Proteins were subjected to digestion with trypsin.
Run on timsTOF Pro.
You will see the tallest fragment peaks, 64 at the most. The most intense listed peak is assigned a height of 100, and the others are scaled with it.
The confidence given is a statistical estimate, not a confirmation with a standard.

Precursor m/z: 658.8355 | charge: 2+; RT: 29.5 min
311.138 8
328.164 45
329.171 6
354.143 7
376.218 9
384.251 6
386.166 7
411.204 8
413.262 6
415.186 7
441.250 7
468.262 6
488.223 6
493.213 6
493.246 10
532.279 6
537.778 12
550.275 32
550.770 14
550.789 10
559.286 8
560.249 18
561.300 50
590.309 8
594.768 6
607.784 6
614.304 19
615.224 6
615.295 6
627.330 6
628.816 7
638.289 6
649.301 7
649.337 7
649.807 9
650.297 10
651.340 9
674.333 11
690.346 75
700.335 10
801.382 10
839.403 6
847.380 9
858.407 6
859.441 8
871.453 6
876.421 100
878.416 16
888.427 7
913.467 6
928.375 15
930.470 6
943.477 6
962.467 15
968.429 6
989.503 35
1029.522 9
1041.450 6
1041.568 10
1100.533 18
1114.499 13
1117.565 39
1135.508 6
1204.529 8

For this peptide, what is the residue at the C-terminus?
Residue: lysine (K).

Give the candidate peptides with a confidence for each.
- AQQLWEGQAASK (firm)

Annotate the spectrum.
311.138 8 b(3)-NH3
328.164 45 b(3)
329.171 6 unknown
354.143 7 unknown
376.218 9 y(4)
384.251 6 unknown
386.166 7 internal-EGQA
411.204 8 unknown
413.262 6 unknown
415.186 7 unknown
441.250 7 b(4)
468.262 6 unknown
488.223 6 unknown
493.213 6 unknown
493.246 10 unknown
532.279 6 unknown
537.778 12 unknown
550.275 32 y(10)-H2O(2+)
550.770 14 y(10)-NH3(2+)
550.789 10 unknown
559.286 8 y(10)(2+)
560.249 18 unknown
561.300 50 y(6)
590.309 8 unknown
594.768 6 unknown
607.784 6 unknown
614.304 19 y(11)-H2O(2+)
615.224 6 unknown
615.295 6 unknown
627.330 6 b(5)
628.816 7 unknown
638.289 6 unknown
649.301 7 unknown
649.337 7 unknown
649.807 9 unknown
650.297 10 unknown
651.340 9 unknown
674.333 11 unknown
690.346 75 y(7)
700.335 10 unknown
801.382 10 unknown
839.403 6 unknown
847.380 9 unknown
858.407 6 y(8)-H2O
859.441 8 unknown
871.453 6 unknown
876.421 100 y(8)
878.416 16 unknown
888.427 7 unknown
913.467 6 unknown
928.375 15 unknown
930.470 6 unknown
943.477 6 unknown
962.467 15 unknown
968.429 6 unknown
989.503 35 y(9)
1029.522 9 unknown
1041.450 6 unknown
1041.568 10 unknown
1100.533 18 y(10)-NH3
1114.499 13 unknown
1117.565 39 y(10)
1135.508 6 unknown
1204.529 8 unknown